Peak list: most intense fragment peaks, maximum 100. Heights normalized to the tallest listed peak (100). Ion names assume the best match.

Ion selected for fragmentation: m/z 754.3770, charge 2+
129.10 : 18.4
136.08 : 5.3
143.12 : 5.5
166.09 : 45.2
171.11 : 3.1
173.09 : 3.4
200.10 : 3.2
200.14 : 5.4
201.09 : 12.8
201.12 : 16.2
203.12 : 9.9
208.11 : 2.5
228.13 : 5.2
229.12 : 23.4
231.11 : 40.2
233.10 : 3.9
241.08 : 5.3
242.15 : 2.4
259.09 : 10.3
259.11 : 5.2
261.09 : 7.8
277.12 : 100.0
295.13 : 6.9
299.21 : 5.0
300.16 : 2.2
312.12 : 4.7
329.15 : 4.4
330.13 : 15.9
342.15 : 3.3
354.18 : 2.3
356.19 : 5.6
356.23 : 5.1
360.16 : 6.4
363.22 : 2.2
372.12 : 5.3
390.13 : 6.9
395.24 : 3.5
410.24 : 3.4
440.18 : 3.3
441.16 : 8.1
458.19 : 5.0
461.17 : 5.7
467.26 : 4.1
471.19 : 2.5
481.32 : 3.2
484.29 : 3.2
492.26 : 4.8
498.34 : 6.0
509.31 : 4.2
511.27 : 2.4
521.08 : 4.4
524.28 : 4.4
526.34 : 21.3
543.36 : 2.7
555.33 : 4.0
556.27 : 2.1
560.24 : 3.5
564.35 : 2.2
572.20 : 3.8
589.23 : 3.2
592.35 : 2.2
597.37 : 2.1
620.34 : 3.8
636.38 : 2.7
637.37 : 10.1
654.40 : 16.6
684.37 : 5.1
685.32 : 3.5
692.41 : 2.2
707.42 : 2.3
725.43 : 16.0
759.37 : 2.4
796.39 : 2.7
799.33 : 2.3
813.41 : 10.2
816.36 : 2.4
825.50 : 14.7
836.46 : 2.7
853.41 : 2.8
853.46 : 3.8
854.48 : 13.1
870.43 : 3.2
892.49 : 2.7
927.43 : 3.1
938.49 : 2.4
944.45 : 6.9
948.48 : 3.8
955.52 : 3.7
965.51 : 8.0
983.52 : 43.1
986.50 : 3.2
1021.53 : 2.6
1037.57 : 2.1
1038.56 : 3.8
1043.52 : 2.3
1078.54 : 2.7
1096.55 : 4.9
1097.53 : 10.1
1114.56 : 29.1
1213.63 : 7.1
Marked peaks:
277.12 y2-H2O
166.09 y1
983.52 b9
1114.56 b10
229.12 internal VE
526.34 b5
654.40 b6
201.12 internal VE-CO
725.43 b7
330.13 internal AEE
854.48 b8
201.09 internal AE
259.09 internal EE
1097.53 b10-NH3
637.37 b6-NH3
965.51 b9-H2O
261.09 internal EM
1213.63 b11
390.13 internal EEM
295.13 y2
360.16 internal EMV
498.34 a5
461.17 internal AEEM
356.19 internal NIQ
143.12 a2
200.14 internal NI-CO
372.12 internal EEM-H2O
241.08 internal EE-H2O
228.13 internal NI
356.23 internal LKN
458.19 internal QAEE
299.21 b3
1096.55 b10-H2O
492.26 b9++
312.12 internal AEE-H2O
329.15 internal QAE
509.31 b5-NH3
233.10 internal EM-CO
955.52 a9
395.24 b4-H2O
173.09 internal AE-CO
342.15 internal EMV-H2O
484.29 internal KNIQ
200.10 internal QA
171.11 b2
636.38 b6-H2O
836.46 b8-H2O
242.15 internal IQ
707.42 b7-H2O
363.22 b7++
Candidates, best first:
#1 GLKNIQAEEMVEF	very high
Modifications: none | Elemental formula: C66H106N16O22S | Error: +0.4 ppm | Intensity explained: 69% | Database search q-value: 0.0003 | Source protein: ATP synthase subunit alpha, mitochondrial (atp-1, Q9XXK1) | Protein positions: 71-83 | Organism: Caenorhabditis elegans

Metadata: This one is from Caenorhabditis elegans. Experimental condition: strain: syp-4::ha(ie29); gfp::cosa-1(meIs8); genotype: HA-tagged SYP-4, GFP-tagged COSA-1; material: meiotic nuclei from germline; time: young adult (48 hours after L1); medium: peptone-enriched nematode growth medium with E. coli OP50; treatment: bait: anti-HA antibody (SYP-4::HA); extract: anti-HA immunoprecipitation, in-gel digestion. The digestion used chymotrypsin.